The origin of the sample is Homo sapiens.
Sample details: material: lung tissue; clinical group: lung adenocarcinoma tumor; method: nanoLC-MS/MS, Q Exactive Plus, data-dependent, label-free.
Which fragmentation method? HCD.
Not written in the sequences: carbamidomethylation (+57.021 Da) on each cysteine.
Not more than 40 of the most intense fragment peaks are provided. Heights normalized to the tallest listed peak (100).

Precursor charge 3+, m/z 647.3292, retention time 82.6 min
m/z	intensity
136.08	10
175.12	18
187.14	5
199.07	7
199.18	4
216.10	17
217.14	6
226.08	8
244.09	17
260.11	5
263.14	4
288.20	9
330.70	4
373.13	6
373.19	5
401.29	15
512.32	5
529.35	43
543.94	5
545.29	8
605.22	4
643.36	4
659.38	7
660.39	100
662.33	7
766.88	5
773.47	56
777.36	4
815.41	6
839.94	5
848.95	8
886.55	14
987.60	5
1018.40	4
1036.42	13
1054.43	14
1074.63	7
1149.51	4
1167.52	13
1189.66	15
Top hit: NEESYKDSTLIMQLLR - 99%
Chemical formula: C83H138N22O29S
Mass error: -3.2 ppm
Intensity explained: 87%
Protein: 14-3-3 protein beta/alpha (YWHAB, P31946)
Protein positions: 209-224
Species: Homo sapiens
Neutral mass: 1938.966 Da
Identified fragments:
ion	m/z
y1	175.12
y2	288.20
y3	401.29
y4	529.35
y5	660.39
y5++	330.70
y6	773.47
y7	886.55
y8	987.60
y9	1074.63
y10	1189.66
y11++	659.38
y14++	848.95
b2	244.09
b3	373.13
b9	1054.43
b10	1167.52
y4-NH3	512.32
y5-NH3	643.36
y14-H2O++	839.94
b2-H2O	226.08
b5-H2O	605.22
b9-H2O	1036.42
b10-H2O	1149.51
a2	216.10
int. MQ	260.11
int. IMQ	373.19
imm. Y	136.08